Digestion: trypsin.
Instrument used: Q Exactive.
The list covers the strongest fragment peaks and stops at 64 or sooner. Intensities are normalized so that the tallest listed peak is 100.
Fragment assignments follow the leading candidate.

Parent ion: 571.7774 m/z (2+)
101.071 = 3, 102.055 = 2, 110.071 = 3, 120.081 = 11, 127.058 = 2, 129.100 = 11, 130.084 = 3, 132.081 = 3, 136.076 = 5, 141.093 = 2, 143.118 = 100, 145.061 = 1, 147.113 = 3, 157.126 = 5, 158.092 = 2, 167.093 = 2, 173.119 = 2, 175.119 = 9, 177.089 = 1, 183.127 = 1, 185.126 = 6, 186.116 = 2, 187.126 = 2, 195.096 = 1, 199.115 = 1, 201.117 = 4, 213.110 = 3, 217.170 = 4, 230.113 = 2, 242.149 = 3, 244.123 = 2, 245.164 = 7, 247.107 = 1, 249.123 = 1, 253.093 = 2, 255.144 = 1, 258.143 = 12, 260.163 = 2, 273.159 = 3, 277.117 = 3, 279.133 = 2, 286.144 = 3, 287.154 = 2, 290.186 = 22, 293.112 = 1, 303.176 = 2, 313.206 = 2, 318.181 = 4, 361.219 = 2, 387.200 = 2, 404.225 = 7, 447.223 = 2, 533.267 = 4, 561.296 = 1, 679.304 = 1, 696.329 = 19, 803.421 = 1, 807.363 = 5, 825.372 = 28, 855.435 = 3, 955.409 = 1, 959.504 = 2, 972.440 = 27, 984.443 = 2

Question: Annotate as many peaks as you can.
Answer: [(101.071, "imm(Q)"), (102.055, "imm(E)"), (120.081, "imm(F)"), (136.076, "imm(Y)"), (143.118, "a1"), (158.092, "y1-NH3"), (175.119, "y1"), (230.113, "internal TQ"), (249.123, "internal FE-CO"), (277.117, "internal FE"), (290.186, "a2"), (293.112, "internal EY"), (303.176, "y2"), (318.181, "b2"), (387.200, "y3-NH3"), (404.225, "y3"), (447.223, "b3"), (533.267, "y4"), (679.304, "y5-NH3"), (696.329, "y5"), (807.363, "y6-H2O"), (825.372, "y6"), (955.409, "y7-NH3"), (972.440, "y7")]

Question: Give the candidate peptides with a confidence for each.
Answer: [+57.0215]-IFEYETQR (high)

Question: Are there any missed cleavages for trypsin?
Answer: Count: 0.

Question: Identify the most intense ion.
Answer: You are looking at a1 at m/z 143.118, which corresponds to the first residue (I), charge 1+, minus CO.

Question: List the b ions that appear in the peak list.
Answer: b2 and b3.